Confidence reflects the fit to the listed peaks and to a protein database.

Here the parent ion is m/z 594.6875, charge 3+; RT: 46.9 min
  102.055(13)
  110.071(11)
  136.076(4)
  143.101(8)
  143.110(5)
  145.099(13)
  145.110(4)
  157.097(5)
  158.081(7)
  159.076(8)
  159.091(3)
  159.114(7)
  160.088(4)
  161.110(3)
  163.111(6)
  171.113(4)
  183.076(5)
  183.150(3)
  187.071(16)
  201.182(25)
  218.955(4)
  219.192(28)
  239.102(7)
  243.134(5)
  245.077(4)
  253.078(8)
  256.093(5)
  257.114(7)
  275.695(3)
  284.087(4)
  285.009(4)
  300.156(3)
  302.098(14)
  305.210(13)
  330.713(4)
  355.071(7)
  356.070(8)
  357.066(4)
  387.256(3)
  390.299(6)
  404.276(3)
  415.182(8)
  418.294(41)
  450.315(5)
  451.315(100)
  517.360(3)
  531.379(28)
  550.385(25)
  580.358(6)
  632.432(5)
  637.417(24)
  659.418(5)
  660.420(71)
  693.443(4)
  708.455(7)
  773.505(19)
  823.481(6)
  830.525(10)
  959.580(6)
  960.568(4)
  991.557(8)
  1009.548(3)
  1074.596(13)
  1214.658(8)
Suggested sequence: (+304.21)-ILEIGEDASVK(+304.21)
Reliability: secure, 99%
Mods: an iTRAQ 8-plex tag on the N-terminus and an iTRAQ 8-plex tag on K11; Calculated mass: 1781.0396 Da; Share of listed intensity explained: 65%; Cleavages seen: 10 of 10; Source protein: Ubiquilin-4 (C7M84_002805, A0A3R7PPE5); Position in protein: 23-33; Observed mass: 1781.041 Da; Termini: one end was not made by the enzyme; Order not fixed by the main ion series: none
Ions assigned: {"451.315": "y1", "550.385": "y2", "275.695": "y2++", "637.417": "y3", "708.455": "y4", "823.481": "y5", "1009.548": "y7", "418.294": "b1", "531.379": "b2", "660.420": "b3", "773.505": "b4", "830.525": "b5", "1074.596": "b7", "1214.658": "b9-H2O", "390.299": "a1", "632.432": "a3", "159.076": "internal AS", "171.113": "internal IG", "187.071": "internal GE", "243.134": "internal LE", "245.077": "internal ED", "284.087": "internal GED-H2O", "300.156": "internal EIG", "302.098": "internal GED", "415.182": "internal IGED", "102.055": "Imm-E", "305.210": "whole tag"}

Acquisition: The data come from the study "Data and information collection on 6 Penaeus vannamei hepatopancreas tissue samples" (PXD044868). Source species: Penaeus vannamei. Experimental condition: material: hepatopancreas; treatment: white spot syndrome virus infection; time: 12 h post infection. Enzyme used for proteolysis: trypsin. Note that the instrument was Q Exactive HF.